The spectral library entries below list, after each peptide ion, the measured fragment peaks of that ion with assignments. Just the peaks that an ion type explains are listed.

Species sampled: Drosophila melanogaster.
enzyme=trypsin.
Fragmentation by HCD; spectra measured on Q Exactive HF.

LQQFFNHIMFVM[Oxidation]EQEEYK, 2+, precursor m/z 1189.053
(225.12 10%)[b2-NH3+] (240.10 11%)[internal-EQ-H2O]
(242.15 79%)[b2+] (258.11 14%)[internal-EQ]
(276.13 10%)[internal-QF] (292.17 15%)[y2-H2O+]
(310.18 95%)[y2+] (370.21 81%)[b3+]
(387.15 13%)[internal-EQE] (405.14 12%)[internal-M[Oxidation]EQ]
(421.21 44%)[y3-H2O+] (423.20 12%)[internal-QFF]
(439.22 34%)[y3+] (517.28 17%)[b4+]
(550.25 12%)[y4-H2O+] (568.26 44%)[y4+]
(679.30 15%)[y5-NH3+] (696.32 19%)[y5+]
(825.36 35%)[y6+] (887.45 31%)[a7+]
(908.40 52%)[y7-CH4SO+] (915.44 100%)[b7+]
(972.39 41%)[y7+] (1007.47 18%)[y8-CH4SO+]
(1011.51 11%)[b8-NH3+] (1028.53 99%)[b8+]
(1059.98 12%)[y16-NH3++] (1071.48 15%)[y8+]
(1154.54 41%)[y9-CH4SO+] (1159.57 75%)[b9+]
(1180.54 21%)[p-NH3++] (1218.54 18%)[y9+]
(1285.57 88%)[y10-CH4SO+] (1306.63 56%)[b10+]
(1349.59 46%)[y10+] (1398.65 46%)[y11-CH4SO+]
(1405.69 51%)[b11+] (1462.65 40%)[y11+]
(1535.71 34%)[b12-NH3+] (1649.76 18%)[y13-CH4SO+]
Estimated confidence: 99%